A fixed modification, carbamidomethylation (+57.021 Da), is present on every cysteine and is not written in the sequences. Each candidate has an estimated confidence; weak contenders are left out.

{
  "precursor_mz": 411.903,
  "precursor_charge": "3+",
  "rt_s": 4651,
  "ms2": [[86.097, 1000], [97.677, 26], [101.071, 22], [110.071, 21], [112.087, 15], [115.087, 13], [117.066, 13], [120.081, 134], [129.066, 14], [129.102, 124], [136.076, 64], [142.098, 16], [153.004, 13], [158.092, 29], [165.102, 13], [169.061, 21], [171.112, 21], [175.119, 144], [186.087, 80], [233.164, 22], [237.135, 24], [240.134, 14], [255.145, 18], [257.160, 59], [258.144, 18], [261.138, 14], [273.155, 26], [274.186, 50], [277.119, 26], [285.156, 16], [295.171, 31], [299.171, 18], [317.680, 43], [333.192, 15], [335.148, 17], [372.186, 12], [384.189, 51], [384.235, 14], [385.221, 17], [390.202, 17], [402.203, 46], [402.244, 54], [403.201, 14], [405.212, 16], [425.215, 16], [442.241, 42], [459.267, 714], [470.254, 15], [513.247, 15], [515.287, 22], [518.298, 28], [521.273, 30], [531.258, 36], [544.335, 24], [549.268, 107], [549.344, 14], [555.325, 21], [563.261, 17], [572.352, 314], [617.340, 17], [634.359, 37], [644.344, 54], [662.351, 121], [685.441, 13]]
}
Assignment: GSKEFLLGQVR
Confidence in the match: almost certain, 99%
Modifications: none | Theoretical neutral mass: 1232.6877 Da | From protein: Uncharacterized protein (LtaPh_1612200, A0A640KCQ4) | Measured neutral mass: 1232.687 Da | Stretches of unproven order: G1-K3
Annotated peaks: imm(L/I) (86.097) | imm(Q) (101.071) | imm(R-17) (112.087) | a2 (117.066) | imm(F) (120.081) | y1-17 (158.092) | LG internal (171.112) | y1 (175.119) | GQ internal (186.087) | KE-18 internal (240.134) | b3-18 (255.145) | y2-17 (257.160) | KE internal (258.144) | b3 (273.155) | y2 (274.186) | EF internal (277.119) | GQV internal (285.156) | LGQ internal (299.171) | b4-18 (384.189) | y3-18 (384.235) | y3-17 (385.221) | EFL internal (390.202) | b4 (402.203) | y3 (402.244) | KEF internal (405.212) | y4-17 (442.241) | y4 (459.267) | KEFL internal (518.298) | a5 (521.273) | b5-18 (531.258) | b5 (549.268) | y5-17 (555.325) | y5 (572.352) | a6 (634.359) | b6-18 (644.344) | b6 (662.351) | y6 (685.441)

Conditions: The study covers Leishmania tarentolae and Trypanosoma cruzi cruzi. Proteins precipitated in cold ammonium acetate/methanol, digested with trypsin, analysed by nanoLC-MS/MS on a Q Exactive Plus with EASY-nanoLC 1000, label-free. Proteins were subjected to digestion with trypsin. The peptide ions were fragmented by HCD.